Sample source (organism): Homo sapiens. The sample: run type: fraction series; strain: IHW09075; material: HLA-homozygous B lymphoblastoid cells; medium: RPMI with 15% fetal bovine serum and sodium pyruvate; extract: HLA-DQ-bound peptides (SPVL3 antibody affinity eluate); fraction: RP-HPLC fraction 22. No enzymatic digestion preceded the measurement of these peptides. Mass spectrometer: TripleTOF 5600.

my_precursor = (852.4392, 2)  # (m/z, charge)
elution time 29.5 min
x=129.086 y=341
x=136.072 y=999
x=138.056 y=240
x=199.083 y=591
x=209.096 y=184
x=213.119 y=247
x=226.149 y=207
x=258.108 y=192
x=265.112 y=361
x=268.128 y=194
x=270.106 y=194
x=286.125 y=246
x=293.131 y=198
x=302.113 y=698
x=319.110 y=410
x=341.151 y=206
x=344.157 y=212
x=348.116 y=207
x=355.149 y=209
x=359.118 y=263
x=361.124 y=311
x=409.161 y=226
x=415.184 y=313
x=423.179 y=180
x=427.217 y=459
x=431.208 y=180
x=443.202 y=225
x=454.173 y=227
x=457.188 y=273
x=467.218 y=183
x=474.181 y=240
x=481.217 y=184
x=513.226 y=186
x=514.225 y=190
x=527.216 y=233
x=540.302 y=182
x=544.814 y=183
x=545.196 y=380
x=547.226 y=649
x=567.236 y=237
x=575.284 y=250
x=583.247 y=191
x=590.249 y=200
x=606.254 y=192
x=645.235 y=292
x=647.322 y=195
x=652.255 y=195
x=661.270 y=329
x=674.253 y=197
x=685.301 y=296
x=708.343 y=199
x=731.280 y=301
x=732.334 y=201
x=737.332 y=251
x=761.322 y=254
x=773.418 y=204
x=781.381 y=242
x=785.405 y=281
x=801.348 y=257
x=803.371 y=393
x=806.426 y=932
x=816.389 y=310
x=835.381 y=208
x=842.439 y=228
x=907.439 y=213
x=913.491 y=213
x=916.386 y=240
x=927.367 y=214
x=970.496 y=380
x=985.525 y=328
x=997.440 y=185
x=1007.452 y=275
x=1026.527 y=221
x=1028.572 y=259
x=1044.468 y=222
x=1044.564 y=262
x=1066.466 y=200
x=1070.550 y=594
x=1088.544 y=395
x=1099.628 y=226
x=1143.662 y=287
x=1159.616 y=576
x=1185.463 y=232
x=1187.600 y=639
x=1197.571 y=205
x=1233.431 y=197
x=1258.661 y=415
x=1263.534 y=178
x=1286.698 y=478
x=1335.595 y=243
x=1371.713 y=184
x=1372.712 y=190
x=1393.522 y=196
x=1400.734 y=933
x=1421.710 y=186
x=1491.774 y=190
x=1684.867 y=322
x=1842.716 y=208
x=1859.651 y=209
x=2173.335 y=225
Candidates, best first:
1) DWIVDRTTTVVNVEG, probability 0.99
Elemental formula: C74H118N20O26
Precursor mass error: +6.6 ppm
Intensity explained: 21%
Backbone bonds with an ion: 7 of 14
Protein match: Neutral amino acid transporter A (SLC1A4, P43007)
Position in protein: 452-466
Protein's organism: Homo sapiens
Peaks accounted for:
* 302.113 = b2
* 415.184 = b3
* 785.405 = b6
* 806.426 = b14-NH3(2+)
* 970.496 = b8-NH3
* 1070.550 = b9-H2O
* 1088.544 = b9
* 1159.616 = a10
* 1187.600 = b10
* 1286.698 = b11
* 1400.734 = b12